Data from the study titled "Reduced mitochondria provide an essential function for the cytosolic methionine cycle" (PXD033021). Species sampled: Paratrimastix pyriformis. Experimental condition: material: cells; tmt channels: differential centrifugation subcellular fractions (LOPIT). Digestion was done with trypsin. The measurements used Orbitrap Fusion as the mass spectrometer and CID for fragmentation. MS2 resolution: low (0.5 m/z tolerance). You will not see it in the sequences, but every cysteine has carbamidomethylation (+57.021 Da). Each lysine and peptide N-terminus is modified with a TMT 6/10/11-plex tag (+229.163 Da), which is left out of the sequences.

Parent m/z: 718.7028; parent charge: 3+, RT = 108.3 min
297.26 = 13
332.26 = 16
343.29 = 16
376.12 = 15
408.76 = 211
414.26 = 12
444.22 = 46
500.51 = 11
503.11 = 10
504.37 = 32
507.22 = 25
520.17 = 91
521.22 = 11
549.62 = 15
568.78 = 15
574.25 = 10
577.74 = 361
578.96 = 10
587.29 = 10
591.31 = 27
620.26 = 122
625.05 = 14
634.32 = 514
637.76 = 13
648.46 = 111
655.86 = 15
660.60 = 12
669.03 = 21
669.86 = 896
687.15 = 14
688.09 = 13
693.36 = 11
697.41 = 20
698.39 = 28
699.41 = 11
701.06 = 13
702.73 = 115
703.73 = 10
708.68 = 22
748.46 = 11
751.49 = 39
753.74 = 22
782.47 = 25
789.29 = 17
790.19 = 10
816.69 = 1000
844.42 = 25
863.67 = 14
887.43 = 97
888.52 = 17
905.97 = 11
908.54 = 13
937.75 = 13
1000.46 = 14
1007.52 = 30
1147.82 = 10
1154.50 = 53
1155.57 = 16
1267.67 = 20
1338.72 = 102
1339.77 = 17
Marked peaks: 520.17 is y4, 591.31 is y5 +A, 648.46 is y6 +G, 408.76 is y8++ +PA, 887.43 is y9 +A, 444.22 is y9++, 844.42 is b5, 1007.52 is b6 +Y, 504.37 is b6++, 1154.50 is b7 +M[Oxidation], 577.74 is b7++, 1267.67 is b8 +I, 634.32 is b8++, 1338.72 is b9 +A, 669.86 is b9++, 753.74 is b11++ +PA, 782.47 is b12++ +G, 698.39 is b4-NH3, 521.22 is y4 13C, 699.41 is b4-NH3 13C, 888.52 is y9 13C, 1155.57 is b7 13C, 1339.77 is b9 13C
Plausible peptides:
  LPM[Oxidation]QEYM[Oxidation]IAPAGAPTFR, high, 99%
Modified residues: oxidation on M3 and oxidation on M7
Formula: C94[13C]4H153N22[15N]O27S2
Calculated monoisotopic mass: 2153.0852 Da
Explained intensity: 61%
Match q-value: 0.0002
Protein match: phosphopyruvate hydratase (PAPYR_1396, A0SNX4)
Protein positions: 162-178
Protein's organism: Paratrimastix pyriformis
Observed mass: 2153.087 Da